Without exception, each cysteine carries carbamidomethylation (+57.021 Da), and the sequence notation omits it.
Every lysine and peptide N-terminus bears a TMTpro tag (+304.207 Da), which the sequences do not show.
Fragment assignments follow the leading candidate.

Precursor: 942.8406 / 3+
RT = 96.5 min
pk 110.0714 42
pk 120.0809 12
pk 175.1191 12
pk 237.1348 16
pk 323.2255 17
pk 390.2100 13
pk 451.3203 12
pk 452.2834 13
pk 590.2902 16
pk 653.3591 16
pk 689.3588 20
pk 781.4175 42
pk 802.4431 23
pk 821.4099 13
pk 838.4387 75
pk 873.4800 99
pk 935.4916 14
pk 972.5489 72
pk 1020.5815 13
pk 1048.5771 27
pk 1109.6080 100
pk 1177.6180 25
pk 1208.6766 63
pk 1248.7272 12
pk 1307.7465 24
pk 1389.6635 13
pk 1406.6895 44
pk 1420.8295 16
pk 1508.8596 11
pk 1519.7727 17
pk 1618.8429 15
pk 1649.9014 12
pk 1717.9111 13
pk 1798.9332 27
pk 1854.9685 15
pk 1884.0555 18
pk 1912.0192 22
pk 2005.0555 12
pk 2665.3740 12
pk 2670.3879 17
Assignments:
110.0714,immonium H
120.0809,immonium F
175.1191,y1
237.1348,internal VH
390.2100,y3
452.2834,b1
590.2902,y5
653.3591,b3
689.3588,y6
781.4175,b4
802.4431,y7
821.4099,b5-17
838.4387,b5
873.4800,y8
935.4916,b6
972.5489,y9
1020.5815,a7
1048.5771,b7
1109.6080,y10
1177.6180,b8
1208.6766,y11
1307.7465,y12
1389.6635,b10-17
1406.6895,b10
1420.8295,y13
1519.7727,b11
1618.8429,b12
1649.9014,y15
1717.9111,b13
1854.9685,b14
Likeliest peptide: FSNQGPLENDLVVHVALVAESQR, 99%
PTMs: only the fixed ones | Chemical formula: C118[13C]7H201N33[15N]2O39 | Calculated monoisotopic mass: 2825.4996 Da | Intensity explained: 85% | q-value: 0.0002 | From protein: Phosphorylase b kinase regulatory subunit (Phkb, Q5RKH5) | Species: Rattus norvegicus | Precursor neutral mass: 2825.500 Da | Residues whose order the peaks leave open: S2-N3, N9-D10, A19-E20, S21-Q22

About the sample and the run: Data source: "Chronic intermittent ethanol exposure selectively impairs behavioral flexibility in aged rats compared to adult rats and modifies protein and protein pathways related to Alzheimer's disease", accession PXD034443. Material from Rattus norvegicus was analysed. The digestion used trypsin. Mass spectrometer used: Q Exactive HF.